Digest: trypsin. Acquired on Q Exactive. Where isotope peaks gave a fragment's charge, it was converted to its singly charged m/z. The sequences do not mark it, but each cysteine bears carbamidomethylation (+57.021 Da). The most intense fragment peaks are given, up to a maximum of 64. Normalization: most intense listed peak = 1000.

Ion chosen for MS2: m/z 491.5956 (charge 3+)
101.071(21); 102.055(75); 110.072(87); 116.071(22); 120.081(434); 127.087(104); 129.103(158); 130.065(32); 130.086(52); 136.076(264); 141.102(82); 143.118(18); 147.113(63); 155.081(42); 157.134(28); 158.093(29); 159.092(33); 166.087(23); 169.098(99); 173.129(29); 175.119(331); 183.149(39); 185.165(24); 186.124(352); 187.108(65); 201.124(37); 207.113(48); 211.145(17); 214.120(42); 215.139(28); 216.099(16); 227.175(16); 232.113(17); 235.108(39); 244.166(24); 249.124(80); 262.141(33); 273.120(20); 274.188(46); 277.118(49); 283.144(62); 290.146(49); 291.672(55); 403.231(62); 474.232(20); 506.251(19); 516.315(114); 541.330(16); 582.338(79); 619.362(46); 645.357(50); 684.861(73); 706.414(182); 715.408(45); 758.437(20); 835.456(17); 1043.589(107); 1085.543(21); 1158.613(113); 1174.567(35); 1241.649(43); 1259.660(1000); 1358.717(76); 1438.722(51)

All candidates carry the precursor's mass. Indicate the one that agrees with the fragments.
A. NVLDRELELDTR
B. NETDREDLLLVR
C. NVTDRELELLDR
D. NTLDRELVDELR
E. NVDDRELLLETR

C

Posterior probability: 99%
Peaks accounted for: y1 at 175.12, y2 at 290.15, y3 at 403.23, y4 at 516.32, y5 at 645.36, y6 at 758.44, y8 at 1043.59, y9 at 1158.61, y10 at 1259.66, y11 at 1358.72, b2 at 214.12, y1-17 at 158.09, y2-17 at 273.12, y10-18 at 1241.65, a2 at 186.12, int(VT-28) at 173.13, int(VT) at 201.12, int(LL) at 227.18, imm. E at 102.06